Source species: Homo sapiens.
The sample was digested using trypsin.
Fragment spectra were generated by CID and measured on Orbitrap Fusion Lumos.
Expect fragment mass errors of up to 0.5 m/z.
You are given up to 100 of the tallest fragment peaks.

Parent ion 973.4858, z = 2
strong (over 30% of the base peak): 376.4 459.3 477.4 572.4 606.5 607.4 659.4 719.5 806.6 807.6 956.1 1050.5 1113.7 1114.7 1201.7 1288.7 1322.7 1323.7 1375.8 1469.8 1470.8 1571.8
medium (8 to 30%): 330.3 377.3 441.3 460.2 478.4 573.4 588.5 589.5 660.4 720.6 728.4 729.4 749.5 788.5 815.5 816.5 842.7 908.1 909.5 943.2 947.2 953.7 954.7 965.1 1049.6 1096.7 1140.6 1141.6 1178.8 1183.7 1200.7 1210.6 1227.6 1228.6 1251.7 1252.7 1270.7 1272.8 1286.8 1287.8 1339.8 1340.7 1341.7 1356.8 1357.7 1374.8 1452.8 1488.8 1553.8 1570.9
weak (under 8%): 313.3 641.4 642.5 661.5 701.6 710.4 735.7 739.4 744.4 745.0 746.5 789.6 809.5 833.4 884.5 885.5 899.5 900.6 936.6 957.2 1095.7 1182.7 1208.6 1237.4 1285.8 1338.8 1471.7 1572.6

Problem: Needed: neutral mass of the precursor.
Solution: 1944.957 Da, obtained as 2 × (m/z − 1.00728).

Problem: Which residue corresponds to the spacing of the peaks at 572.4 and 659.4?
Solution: Difference 87.0, in line with serine (S) (residue mass 87.0).

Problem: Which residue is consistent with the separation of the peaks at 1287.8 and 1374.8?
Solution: The gap equals 87.0 and corresponds to serine (S), which has a residue mass of 87.0.

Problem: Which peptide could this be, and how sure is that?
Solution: [Acetyl]-SSLEISSSC[Carbamidomethyl]FSLETK[TMT6plex]
Confidence: firm, 99%

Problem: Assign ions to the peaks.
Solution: b3 at 330.3 | y1 at 376.4 | y1 isotope at 377.3 | b4-H2O at 441.3 | b4 at 459.3 | b4 isotope at 460.2 | y2 at 477.4 | y2 isotope at 478.4 | b5 at 572.4 | b5 isotope at 573.4 | y3-H2O at 588.5 | y3-H2O isotope at 589.5 | y3 at 606.5 | y3 isotope at 607.4 | b6-H2O at 641.4 | b6 at 659.4 | y4-H2O at 701.6 | y4 at 719.5 | y4 isotope at 720.6 | b7-H2O at 728.4 | y11^2 at 744.4 | b7 at 746.5 | y5-H2O at 788.5 | y5 at 806.6 | b8-H2O at 815.5 | b8 at 833.4 | y6-NH3 at 936.6 | y6 at 953.7 | y7-H2O at 1095.7 | y7 at 1113.7 | b10 at 1140.6 | y8-H2O at 1182.7 | y8-NH3 at 1183.7 | y8 at 1200.7 | b11 at 1227.6 | y9-NH3 at 1270.7 | y9 at 1287.8 | b12-H2O at 1322.7 | y10-H2O at 1356.8 | y10-NH3 at 1357.7 | y10 at 1374.8 | b13 at 1469.8 | b14 at 1570.9

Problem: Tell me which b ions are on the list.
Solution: b3, b4, b5, b6, b7, b8, b10, b11, b13 and b14.

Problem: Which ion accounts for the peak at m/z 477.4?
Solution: The m/z 477.4 peak is y2, meaning the last 2 residues (TK), charge 1+.